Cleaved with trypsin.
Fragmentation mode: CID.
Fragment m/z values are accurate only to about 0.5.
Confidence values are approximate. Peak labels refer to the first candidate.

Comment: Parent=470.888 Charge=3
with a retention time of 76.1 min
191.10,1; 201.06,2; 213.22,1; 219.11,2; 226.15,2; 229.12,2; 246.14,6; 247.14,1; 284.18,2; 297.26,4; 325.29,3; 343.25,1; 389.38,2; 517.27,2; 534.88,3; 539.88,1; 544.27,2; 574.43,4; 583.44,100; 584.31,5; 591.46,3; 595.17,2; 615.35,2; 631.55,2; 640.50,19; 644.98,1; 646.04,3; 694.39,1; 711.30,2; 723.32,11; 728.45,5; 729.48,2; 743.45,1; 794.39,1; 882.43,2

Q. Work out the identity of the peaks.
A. y(9)^2 = 534.88; y(10)^2 +P = 583.44; y(10)^3 = 389.38; y(11)^2 +N = 640.50; b(2) +MN = 246.14; y(10)-18^2 = 574.43; b(2)-17 = 229.12

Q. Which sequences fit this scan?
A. MNPWHDLSPGEK 0.99